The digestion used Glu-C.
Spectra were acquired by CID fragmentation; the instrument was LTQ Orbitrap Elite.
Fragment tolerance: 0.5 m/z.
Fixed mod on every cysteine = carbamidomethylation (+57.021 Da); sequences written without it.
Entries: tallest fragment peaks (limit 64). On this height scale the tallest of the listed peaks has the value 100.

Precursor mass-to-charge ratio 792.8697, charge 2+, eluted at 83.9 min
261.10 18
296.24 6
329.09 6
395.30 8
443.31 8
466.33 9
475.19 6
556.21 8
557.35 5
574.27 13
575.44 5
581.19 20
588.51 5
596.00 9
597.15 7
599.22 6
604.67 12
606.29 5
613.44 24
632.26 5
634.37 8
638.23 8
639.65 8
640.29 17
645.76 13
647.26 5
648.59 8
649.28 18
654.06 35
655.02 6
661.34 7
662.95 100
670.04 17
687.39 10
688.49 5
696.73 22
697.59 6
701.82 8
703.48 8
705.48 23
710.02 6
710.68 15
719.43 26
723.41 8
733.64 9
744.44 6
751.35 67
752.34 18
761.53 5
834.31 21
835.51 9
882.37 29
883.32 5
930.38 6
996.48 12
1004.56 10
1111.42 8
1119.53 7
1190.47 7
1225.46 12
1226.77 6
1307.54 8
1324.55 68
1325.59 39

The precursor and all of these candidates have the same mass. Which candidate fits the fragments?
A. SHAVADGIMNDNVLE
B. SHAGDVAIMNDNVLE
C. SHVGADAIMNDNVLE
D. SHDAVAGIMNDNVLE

Best fit: A
Tally of matched b and y ions: 21 for A, 15 for B, 14 for C and 16 for D.

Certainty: firm, 99%
Labelled peaks:
- y2, 261.10
- b3, 296.24
- b4, 395.30
- b5, 466.33
- b11(2+), 556.21
- b6, 581.19
- b12(2+), 613.44
- b7, 638.23
- b13(2+), 662.95
- y6, 703.48
- b14(2+), 719.43
- a8, 723.41
- b8, 751.35
- b8 isotope, 752.34
- y7, 834.31
- y7 isotope, 835.51
- b9, 882.37
- b9 isotope, 883.32
- y8-NH3, 930.38
- b10, 996.48
- y9, 1004.56
- b11, 1111.42
- y10, 1119.53
- y11, 1190.47
- b12, 1225.46
- b13-NH3, 1307.54
- b13, 1324.55
- b13 isotope, 1325.59